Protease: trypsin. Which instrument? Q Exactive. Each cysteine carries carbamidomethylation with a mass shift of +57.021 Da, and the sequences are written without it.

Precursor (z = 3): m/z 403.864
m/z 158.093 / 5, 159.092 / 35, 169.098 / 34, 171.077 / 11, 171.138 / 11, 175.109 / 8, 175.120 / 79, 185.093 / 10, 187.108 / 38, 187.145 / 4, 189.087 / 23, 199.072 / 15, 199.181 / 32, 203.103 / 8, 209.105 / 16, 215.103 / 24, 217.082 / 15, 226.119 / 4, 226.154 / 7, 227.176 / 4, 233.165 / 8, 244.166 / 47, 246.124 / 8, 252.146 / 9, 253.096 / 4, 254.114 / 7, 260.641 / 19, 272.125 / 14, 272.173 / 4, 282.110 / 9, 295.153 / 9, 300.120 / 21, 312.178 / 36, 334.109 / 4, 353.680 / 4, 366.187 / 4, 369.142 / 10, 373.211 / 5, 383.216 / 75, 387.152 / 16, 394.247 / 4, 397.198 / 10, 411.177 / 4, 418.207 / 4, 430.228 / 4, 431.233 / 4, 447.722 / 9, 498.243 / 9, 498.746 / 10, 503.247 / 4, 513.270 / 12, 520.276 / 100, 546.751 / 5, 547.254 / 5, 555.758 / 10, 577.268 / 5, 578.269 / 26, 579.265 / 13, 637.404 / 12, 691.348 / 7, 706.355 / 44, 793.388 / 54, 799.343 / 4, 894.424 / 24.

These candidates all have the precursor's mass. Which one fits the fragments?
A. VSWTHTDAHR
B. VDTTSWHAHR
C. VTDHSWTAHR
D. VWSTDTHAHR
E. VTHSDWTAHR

It's B: VDTTSWHAHR.

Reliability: 0.99
Marked peaks: 158.093 (y1-NH3+), 159.092 (imm. W), 171.077 (internal-TS-H2O), 175.109 (internal-TT-CO), 175.120 (y1+), 185.093 (internal-TT-H2O), 187.108 (a2+), 189.087 (internal-TS), 199.072 (internal-DT-H2O), 203.103 (internal-TT), 209.105 (internal-HA), 215.103 (b2+), 217.082 (internal-DT), 260.641 (y4++), 295.153 (y2-NH3+), 312.178 (y2+), 353.680 (y5++), 366.187 (y3-NH3+), 383.216 (y3+), 397.198 (y6++), 411.177 (internal-SWH), 447.722 (y7++), 498.243 (y8++), 498.746 (y8++ M+1), 503.247 (y4-NH3+), 520.276 (y4+), 546.751 (y9-H2O++), 547.254 (y9-H2O++ M+1), 555.758 (y9++), 706.355 (y5+), 793.388 (y6+), 894.424 (y7+)